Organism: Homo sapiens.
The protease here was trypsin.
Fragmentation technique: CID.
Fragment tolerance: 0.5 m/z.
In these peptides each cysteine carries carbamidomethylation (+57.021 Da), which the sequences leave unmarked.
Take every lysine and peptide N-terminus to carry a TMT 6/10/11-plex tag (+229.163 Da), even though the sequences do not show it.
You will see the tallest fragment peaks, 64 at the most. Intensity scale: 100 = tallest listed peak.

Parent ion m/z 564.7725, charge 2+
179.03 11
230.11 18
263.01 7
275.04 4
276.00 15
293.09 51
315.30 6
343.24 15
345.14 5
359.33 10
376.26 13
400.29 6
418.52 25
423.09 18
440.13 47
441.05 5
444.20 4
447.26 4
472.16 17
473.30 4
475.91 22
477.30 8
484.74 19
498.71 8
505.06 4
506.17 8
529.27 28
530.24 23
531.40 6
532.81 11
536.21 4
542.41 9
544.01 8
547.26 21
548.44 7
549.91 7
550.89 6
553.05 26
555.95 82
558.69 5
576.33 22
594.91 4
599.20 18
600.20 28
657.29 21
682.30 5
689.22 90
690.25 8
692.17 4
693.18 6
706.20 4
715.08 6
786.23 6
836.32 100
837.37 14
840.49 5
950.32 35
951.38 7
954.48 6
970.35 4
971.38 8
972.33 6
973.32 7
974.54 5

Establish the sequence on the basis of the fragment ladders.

The 2+ precursor ion, m/z 564.7725, has neutral mass 1127.530 Da.

The y series is read from the C-terminus and starts from water plus a proton (19.018):
y1 179.03: +160.01 = C(+57.02)
y2 293.09: +114.06 = N
y3 440.13: +147.04 = F
y4 553.05: +112.92 = L/I
Delta mass, final y ion to intact peptide (MH+): 575.49 = a gap that fits C(+57.02) + W, after taking off the terminal +229.16 (order open)

b ladder as read from the N-terminus, with a proton (1.007) as the base:
b2 477.30: +476.29 = a gap that fits C(+57.02) + S, after taking off the terminal +229.16 (order open)
b3 576.33: +99.03 = V
b4 689.22: +112.89 = L/I
b5 836.32: +147.10 = F
b6 950.32: +114.00 = N
Mass difference, last b ion to MH+ minus H2O: 160.21 = C(+57.02)

These singly charged ions give only part of the sequence: [gap 476.29]VLFNC. Any L could be I.

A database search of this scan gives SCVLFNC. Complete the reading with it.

476.29 = [TMT6plex]-SC[Carbamidomethyl] (calculated 476.226)
Whole peptide: calculated 1127.531 Da, measured 1127.530.

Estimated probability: 98%
Explained peaks: b(5) (836.32), b(4) (689.22), p-H2O++ (555.95), y(2) (293.09), y(3) (440.13), b(6) (950.32), y(4) (553.05), b(3) (576.33), y(3)-NH3 (423.09), y(2)-NH3 (276.00), b(5) isotope (837.37), y(1) (179.03), b(4) isotope (690.25), b(2) (477.30), b(6) isotope (951.38), y(3) isotope (441.05), y(2)-H2O (275.04), y(4)-NH3 (536.21)